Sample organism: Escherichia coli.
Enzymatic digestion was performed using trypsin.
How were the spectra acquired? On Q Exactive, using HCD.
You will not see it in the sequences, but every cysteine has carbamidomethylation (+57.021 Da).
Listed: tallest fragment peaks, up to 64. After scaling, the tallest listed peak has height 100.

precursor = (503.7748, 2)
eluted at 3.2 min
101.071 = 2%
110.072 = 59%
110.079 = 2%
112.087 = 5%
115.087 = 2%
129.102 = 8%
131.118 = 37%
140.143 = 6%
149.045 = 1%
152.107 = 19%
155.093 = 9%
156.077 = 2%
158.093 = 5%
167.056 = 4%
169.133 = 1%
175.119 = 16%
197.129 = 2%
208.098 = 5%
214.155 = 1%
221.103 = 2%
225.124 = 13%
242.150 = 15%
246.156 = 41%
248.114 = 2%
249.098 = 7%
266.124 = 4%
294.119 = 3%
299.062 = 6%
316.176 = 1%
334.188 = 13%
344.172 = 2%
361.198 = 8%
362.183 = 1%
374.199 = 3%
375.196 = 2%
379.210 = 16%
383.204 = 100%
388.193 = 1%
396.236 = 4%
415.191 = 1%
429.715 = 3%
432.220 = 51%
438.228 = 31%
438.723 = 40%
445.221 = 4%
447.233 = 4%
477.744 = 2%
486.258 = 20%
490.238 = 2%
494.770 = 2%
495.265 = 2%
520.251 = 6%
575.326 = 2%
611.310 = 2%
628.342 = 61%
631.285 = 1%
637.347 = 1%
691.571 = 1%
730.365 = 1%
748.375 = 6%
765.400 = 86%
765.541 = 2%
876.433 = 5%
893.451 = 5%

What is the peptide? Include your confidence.
LQHK[Crotonyl]GEAR (confidence 99%)

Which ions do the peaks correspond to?
y1 175.12 | y2 246.16 | y3 375.20 | y4 432.22 | y5 628.34 | y6 765.40 | y6²⁺ 383.20 | y7 893.45 | y7²⁺ 447.23 | b2 242.15 | b3 379.21 | b4 575.33 | y1-NH3 158.09 | y4-NH3 415.19 | y4-NH3²⁺ 208.10 | y5-NH3 611.31 | y6-NH3 748.38 | y6-H2O²⁺ 374.20 | y7-NH3 876.43 | y7-H2O²⁺ 438.23 | y7-NH3²⁺ 438.72 | b2-NH3 225.12 | b3-H2O 361.20 | b3-NH3 362.18 | a2 214.16 | parent-H2O²⁺ 494.77 | parent-NH3²⁺ 495.27 | int(QH) 266.12 | int(HK[Crotonyl]) 334.19 | int(HK[Crotonyl]GE) 520.25 | imm(Q) 101.07 | imm(H) 110.07 | imm(R-NH3) 112.09

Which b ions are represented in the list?
b2, b3 and b4.

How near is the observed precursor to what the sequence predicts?
With a calculated m/z of 503.7751, the error comes to -0.5 ppm.